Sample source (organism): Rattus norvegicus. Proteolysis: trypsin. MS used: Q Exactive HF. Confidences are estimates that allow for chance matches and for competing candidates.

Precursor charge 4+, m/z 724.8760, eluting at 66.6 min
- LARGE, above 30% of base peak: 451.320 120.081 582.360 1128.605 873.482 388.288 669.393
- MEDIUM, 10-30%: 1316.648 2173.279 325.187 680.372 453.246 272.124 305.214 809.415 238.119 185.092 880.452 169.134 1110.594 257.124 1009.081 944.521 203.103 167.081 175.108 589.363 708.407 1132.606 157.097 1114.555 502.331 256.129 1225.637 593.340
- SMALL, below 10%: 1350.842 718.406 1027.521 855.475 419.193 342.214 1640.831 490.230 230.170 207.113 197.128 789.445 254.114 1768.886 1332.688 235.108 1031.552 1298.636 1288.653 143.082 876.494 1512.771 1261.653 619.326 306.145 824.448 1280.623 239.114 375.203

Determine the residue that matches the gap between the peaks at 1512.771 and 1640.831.
gap=128.060; residue=glutamine (Q); residue mass=128.059

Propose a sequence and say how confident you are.
TTSFAESC[Carbamidomethyl]K[TMTpro]PVQQPSAFGSMK[TMTpro] 0.99

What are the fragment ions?
m/z 451.320: y1
m/z 120.081: imm F
m/z 582.360: y2
m/z 1128.605: y8
m/z 873.482: y5
m/z 669.393: y3
m/z 1316.648: b9
m/z 325.187: internal-PVQ
m/z 680.372: internal-SC[Carbamidomethyl]K[TMTpro]
m/z 453.246: internal-PVQQ
m/z 272.124: b3-H2O
m/z 305.214: intact tag
m/z 809.415: internal-ESC[Carbamidomethyl]K[TMTpro]
m/z 238.119: internal-PSA-H2O
m/z 185.092: b2-H2O
m/z 169.134: internal-PV-CO
m/z 1110.594: y8-H2O
m/z 257.124: internal-QQ
m/z 944.521: y6
m/z 203.103: b2
m/z 175.108: a2
m/z 708.407: y4-H2O
m/z 1114.555: b18^2
m/z 256.129: internal-PSA
m/z 593.340: internal-C[Carbamidomethyl]K[TMTpro]
m/z 855.475: y5-H2O
m/z 419.193: b4-H2O
m/z 1640.831: b12
m/z 490.230: b5-H2O
m/z 207.113: internal-SF-CO
m/z 197.128: internal-PV
m/z 1768.886: b13
m/z 235.108: internal-SF
m/z 1031.552: y7
m/z 1298.636: b9-H2O
m/z 1288.653: a9
m/z 1512.771: b11
m/z 306.145: internal-SFA

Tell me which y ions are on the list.
y1, y2, y3, y5, y6, y7 and y8.

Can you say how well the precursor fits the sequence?
Calc. m/z 724.8762, error -0.2 ppm.

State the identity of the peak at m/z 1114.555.
m/z 1114.555 is due to b18^2, that is, the first 18 residues (TTSFAESCKPVQQPSAFG), charge 2+.

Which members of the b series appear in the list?
b2, b9, b11, b12, b13 and b18.